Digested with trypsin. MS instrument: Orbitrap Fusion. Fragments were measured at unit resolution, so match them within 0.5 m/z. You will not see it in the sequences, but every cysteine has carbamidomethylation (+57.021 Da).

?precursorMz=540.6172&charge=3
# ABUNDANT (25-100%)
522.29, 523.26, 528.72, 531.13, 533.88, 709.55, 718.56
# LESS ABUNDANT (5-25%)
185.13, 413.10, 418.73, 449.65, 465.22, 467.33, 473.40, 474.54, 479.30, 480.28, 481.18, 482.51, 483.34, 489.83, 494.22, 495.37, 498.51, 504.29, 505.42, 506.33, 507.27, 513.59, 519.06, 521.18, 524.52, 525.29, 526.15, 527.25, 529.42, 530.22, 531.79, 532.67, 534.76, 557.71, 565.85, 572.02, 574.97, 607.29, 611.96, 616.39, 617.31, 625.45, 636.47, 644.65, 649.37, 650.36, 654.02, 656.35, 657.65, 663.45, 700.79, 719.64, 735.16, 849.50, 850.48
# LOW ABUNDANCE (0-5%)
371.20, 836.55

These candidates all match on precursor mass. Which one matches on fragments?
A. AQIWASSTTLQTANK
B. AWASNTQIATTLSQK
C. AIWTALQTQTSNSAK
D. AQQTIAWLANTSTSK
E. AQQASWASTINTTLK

The answer is C.

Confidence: very high, 99%
Peak annotations: 709.55 is y13-H2O++ | 718.56 is y13++ | 656.35 is b6+ | 616.39 is y12-H2O++ | 607.29 is y6+ | 418.73 is y8++ | 185.13 is b2+ | 507.27 is b9++ | 574.97 is y11++ | 506.33 is y5+ | 625.45 is y12++ | 371.20 is b3+